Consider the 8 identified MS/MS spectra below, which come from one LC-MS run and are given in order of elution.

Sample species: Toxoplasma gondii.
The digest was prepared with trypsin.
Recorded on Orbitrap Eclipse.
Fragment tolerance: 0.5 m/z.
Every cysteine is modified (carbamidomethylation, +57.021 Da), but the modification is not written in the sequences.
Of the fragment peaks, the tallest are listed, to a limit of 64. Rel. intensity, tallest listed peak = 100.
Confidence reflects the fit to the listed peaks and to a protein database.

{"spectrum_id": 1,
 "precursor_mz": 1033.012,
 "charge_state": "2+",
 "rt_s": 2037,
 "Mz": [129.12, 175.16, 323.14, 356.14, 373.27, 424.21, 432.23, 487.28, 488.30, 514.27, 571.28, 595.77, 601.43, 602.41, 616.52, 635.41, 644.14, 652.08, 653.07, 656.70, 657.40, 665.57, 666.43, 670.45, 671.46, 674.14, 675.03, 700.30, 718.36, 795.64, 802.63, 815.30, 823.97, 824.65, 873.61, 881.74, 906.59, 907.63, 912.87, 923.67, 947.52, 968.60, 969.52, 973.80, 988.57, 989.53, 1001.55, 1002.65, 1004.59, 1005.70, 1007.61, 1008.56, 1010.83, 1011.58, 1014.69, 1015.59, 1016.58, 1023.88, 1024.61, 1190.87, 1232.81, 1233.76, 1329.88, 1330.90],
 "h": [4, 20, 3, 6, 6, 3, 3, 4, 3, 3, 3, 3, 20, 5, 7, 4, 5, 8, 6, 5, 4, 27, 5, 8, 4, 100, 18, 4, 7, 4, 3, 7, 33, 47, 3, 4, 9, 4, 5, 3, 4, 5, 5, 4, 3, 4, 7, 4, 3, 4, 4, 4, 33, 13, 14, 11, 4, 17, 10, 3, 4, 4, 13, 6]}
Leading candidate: TGGSDGGGEPPQTPRPSLPTR with an M+1 precursor
Posterior probability: 0.99
Lower-ranked matches: none in contention
PTMs: none
Calculated monoisotopic mass: 2063.0032 Da
Precursor neutral mass: 2064.009 Da (M+1 peak)
Peak labels: y12^2+ 674.14, y16^2+ 823.97, y1 175.16, prec-H2O^2+ 1023.88, y12-NH3 1329.88, y9 1024.61, y8-NH3 906.59, y6 670.45, b10 815.30, b9 718.36, y3 373.27, y12-NH3 isotope 1330.90, y3-NH3 356.14, b9-H2O 700.30, y11-NH3 1232.81, y9-NH3 1007.61, y8-NH3 isotope 907.63, y6 isotope 671.46, y15^2+ 795.64, b7-H2O 514.27, b8-H2O 571.28, y8 923.67

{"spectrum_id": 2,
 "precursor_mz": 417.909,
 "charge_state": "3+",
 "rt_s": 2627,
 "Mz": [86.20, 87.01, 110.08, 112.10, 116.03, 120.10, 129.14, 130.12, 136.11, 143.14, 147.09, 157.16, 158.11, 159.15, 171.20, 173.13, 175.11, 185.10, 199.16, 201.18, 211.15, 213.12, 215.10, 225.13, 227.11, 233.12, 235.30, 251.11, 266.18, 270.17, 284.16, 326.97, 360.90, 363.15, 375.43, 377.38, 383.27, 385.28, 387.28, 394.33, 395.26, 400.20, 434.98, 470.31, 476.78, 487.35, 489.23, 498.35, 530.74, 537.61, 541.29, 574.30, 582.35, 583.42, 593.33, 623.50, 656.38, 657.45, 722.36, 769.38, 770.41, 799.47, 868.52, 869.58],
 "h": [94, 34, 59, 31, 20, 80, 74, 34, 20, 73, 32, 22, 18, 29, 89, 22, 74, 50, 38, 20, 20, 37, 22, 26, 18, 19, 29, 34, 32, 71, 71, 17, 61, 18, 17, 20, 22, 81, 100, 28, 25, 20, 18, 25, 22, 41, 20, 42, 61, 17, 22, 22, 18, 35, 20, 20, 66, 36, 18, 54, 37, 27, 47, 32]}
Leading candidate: LGLVVIDEQHK with an M+1 precursor
Posterior probability: 0.99
Lower-ranked matches: none in contention
PTMs: none
Calculated monoisotopic mass: 1249.7030 Da
Precursor neutral mass: 1250.705 Da (M+1 peak)
Peak labels: immonium L/I 86.20, b2 171.20, y6^2+ 385.28, y1-H2O 129.14, a2 143.14, y2 284.16, y5 656.38, y9^3+ 360.90, immonium H 110.08, y6 769.38, y7 868.52, y5 isotope 657.45, y2-H2O or b3-H2O 266.18, y7 isotope 869.58, y1 147.09, y3-H2O 394.33, y4 541.29, b4 383.27, y7^2+ 434.98

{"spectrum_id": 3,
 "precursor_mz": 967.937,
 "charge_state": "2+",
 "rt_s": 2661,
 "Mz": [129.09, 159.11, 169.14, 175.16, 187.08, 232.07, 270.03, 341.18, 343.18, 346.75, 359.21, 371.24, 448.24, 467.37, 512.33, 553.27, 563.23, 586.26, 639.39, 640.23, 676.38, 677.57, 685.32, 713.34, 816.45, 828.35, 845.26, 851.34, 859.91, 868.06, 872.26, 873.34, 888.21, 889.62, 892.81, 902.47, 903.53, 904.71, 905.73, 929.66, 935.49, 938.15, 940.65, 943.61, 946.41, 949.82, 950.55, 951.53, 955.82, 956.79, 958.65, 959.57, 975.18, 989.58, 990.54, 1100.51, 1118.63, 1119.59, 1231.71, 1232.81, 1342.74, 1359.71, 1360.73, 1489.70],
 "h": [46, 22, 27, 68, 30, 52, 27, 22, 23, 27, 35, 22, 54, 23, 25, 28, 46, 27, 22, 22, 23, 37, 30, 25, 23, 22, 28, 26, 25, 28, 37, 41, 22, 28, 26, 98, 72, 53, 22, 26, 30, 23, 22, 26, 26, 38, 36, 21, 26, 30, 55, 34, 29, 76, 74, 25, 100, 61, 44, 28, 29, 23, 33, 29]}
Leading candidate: SAGETEQIESPEIDTDGR with an M+1 precursor
Posterior probability: 0.99
Lower-ranked matches: none in contention
PTMs: none
Calculated monoisotopic mass: 1932.8549 Da
Precursor neutral mass: 1933.859 Da (M+1 peak)
Peak labels: y10 1118.63, y8 902.47, y9 989.58, y8 isotope 903.53, y1 175.16, y10 isotope 1119.59, prec-H2O^2+ 958.65, y4 448.24, y2 232.07, y5 563.23, y11 1231.71, b7-H2O 685.32, y12-NH3 1342.74, y11 isotope 1232.81, y15^2+ 859.91, y10-H2O 1100.51, y12 1359.71, b8 816.45, y6 676.38, b2 159.11

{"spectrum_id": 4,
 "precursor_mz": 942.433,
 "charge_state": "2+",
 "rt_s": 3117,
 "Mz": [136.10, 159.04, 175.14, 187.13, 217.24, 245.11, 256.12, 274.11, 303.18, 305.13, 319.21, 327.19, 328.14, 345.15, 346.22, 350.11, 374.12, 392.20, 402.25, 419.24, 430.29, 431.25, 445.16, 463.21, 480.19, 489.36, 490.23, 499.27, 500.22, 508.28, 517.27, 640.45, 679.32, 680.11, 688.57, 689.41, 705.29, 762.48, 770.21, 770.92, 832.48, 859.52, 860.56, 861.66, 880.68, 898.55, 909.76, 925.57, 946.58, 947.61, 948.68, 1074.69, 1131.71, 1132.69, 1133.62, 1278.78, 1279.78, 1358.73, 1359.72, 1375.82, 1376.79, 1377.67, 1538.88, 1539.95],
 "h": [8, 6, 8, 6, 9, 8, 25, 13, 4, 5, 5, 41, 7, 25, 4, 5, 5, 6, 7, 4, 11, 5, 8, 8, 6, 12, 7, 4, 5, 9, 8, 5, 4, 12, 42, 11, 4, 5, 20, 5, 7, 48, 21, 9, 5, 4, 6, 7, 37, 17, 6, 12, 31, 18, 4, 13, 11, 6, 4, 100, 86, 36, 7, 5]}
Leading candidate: DASAYPFGQSPGSESVQR with an M+1 precursor
Posterior probability: 0.99
Lower-ranked matches: none in contention
PTMs: none
Calculated monoisotopic mass: 1881.8493 Da
Precursor neutral mass: 1882.851 Da (M+1 peak)
Peak labels: y13 1375.82, y13 isotope 1376.79, y8 859.52, y13^2+ 688.57, b4-H2O 327.19, y9 946.58, y11 1131.71, b3-H2O 256.12, b4 345.15, y8 isotope 860.56, y14^2+ 770.21, y11 isotope 1132.69, y9 isotope 947.61, y12 1278.78, b3 274.11, y10 1074.69, y4 489.36, y12 isotope 1279.78, b5 508.28, immonium Y 136.10, y1 175.14, y14 1538.88, y3 402.25, a2 159.04, b2 187.13, y13-NH3 1358.73, a5 480.19, y7 762.48, y14 isotope 1539.95, y2 303.18, y13-NH3 isotope 1359.72, y6 705.29

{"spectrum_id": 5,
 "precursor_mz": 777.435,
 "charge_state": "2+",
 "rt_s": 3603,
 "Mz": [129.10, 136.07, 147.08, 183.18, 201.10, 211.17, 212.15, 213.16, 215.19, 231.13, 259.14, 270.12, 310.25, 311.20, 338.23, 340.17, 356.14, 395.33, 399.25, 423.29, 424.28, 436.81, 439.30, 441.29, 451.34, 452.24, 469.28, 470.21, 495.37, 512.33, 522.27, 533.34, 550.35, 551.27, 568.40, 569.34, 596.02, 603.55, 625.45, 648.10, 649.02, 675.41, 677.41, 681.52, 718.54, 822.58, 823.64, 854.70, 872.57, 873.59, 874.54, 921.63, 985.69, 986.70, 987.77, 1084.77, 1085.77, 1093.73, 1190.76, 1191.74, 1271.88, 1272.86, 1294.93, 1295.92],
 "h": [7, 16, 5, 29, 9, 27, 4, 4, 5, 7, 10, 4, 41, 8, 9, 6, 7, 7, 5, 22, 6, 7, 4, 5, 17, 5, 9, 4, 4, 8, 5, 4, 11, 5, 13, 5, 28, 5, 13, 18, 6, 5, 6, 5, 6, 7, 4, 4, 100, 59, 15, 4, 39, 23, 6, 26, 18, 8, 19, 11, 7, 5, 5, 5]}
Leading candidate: EEPIVIPNQTAITK with an M+1 precursor
Posterior probability: 0.99
Lower-ranked matches: none in contention
PTMs: none
Calculated monoisotopic mass: 1551.8508 Da
Precursor neutral mass: 1552.855 Da (M+1 peak)
Peak labels: y8 872.57, y8 isotope 873.59, y9 985.69, y10 1084.77, y9 isotope 986.70, y10 isotope 1085.77, y12^2+ 648.10, b4-H2O 451.34, b5 568.40, b5-H2O 550.35, b2 259.14, b4 469.28, b3-H2O 338.23, a10 1093.73, y1-H2O 129.10, y8^2+ 436.81, b3 356.14, a4 441.29, b5-H2O isotope 551.27, y1 147.08, b6 681.52, b5 isotope 569.34, y12 1294.93, y8-H2O 854.70, y5 533.34

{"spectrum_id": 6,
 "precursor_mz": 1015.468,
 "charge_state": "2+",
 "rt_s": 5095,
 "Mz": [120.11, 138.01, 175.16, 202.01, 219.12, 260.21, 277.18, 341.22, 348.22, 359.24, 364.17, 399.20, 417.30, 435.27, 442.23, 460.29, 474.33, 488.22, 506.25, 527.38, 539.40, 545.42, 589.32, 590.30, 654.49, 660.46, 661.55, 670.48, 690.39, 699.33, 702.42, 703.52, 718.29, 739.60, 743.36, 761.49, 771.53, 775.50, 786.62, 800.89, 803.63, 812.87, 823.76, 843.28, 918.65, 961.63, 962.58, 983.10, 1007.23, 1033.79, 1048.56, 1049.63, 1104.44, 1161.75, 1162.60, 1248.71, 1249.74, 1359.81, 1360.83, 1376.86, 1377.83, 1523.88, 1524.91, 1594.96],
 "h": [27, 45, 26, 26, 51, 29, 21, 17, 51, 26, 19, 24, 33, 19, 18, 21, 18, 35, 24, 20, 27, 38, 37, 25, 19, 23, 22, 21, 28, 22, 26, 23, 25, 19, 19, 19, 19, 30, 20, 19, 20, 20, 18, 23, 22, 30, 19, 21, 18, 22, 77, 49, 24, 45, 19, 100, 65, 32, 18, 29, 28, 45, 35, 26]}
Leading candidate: AM[+15.9949]ESAFQSLSWDDADVLK with an M+1 precursor
Posterior probability: 0.99
Lower-ranked matches: none in contention
PTMs: oxidation on M2
Calculated monoisotopic mass: 2027.9146 Da
Precursor neutral mass: 2028.921 Da (M+1 peak)
Peak labels: y11 1248.71, y9 1048.56, y11 isotope 1249.74, b2 219.12, b3 348.22, y9 isotope 1049.63, y13 1523.88, y10 1161.75, y5 545.42, b5-H2O 488.22, y13 isotope 1524.91, b4-H2O 417.30, y8 961.63, y7 775.50, y12 1376.86, y2 260.21, y12 isotope 1377.83, immonium F 120.11, y14 1594.96, y3 359.24, b5 506.25, y6 660.46, y5-H2O 527.38, y8 isotope 962.58, b4 435.27, y10 isotope 1162.60, y4 474.33, y3-H2O 341.22

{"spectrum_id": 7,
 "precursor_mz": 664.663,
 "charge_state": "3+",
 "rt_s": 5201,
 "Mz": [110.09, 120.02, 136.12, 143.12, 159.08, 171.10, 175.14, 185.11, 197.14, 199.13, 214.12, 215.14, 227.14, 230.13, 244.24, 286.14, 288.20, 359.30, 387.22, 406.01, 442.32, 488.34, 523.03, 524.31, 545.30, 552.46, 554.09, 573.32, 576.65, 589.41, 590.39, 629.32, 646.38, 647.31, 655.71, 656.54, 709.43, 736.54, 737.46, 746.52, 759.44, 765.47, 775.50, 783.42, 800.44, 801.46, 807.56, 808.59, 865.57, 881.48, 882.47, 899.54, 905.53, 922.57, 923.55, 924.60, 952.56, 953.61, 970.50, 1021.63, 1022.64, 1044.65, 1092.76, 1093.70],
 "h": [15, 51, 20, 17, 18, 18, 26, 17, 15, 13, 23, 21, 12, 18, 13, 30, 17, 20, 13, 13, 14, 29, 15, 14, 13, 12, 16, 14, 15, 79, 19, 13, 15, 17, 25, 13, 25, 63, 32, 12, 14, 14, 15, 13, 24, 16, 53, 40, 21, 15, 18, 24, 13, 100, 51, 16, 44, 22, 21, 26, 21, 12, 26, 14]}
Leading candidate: VNLDGEDGVAVDAFTEAIR with an M+1 precursor
Posterior probability: 0.99
Lower-ranked matches: none in contention
PTMs: none
Calculated monoisotopic mass: 1989.9643 Da
Precursor neutral mass: 1990.967 Da (M+1 peak)
Peak labels: y8 922.57, y5 589.41, y6 736.54, y7 807.56, y8 isotope 923.55, immonium F 120.02, b10-H2O 952.56, y6 isotope 737.46, y4 488.34, y10 1092.76, y9 1021.63, y1 175.14, b9 899.54, b8 800.44, b2 214.12, b10-H2O isotope 953.61, y9 isotope 1022.64, b10 970.50, y3 359.30, y5 isotope 590.39, y2 288.20, b2-NH3 197.14, y15^2+ 775.50, y10 isotope 1093.70, b4 442.32, b8-NH3 783.42, y8-NH3 905.53

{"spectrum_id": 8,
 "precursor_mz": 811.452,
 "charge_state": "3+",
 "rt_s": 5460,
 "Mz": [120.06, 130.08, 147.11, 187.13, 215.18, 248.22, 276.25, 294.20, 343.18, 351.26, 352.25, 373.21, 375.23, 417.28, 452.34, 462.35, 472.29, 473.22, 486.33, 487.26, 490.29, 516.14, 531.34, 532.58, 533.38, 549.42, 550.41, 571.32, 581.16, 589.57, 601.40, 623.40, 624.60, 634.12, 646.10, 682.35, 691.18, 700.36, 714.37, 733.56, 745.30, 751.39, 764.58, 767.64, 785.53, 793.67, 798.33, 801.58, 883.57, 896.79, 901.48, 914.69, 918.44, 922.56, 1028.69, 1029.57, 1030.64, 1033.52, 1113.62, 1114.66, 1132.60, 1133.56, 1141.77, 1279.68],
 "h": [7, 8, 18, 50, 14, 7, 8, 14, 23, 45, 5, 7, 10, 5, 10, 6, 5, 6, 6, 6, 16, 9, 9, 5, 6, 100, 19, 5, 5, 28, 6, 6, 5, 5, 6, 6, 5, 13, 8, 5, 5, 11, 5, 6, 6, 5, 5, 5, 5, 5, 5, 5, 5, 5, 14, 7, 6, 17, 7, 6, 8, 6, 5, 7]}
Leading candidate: IPGLIHVSNVM[+15.9949]LIDQAIDLPTR with an M+1 precursor
Posterior probability: 0.99
Lower-ranked matches: none in contention
PTMs: oxidation on M11
Calculated monoisotopic mass: 2430.3305 Da
Precursor neutral mass: 2431.334 Da (M+1 peak)
Peak labels: y3^2+ 187.13, b11^2+ 589.57, y9 1028.69, b10^2+ 516.14, y2 276.25, y6 714.37, y9 isotope 1029.57, y3 373.21, y7 785.53, y5 601.40, y4 486.33, b12^2+ 646.10, y10^2+ 571.32, y10 1141.77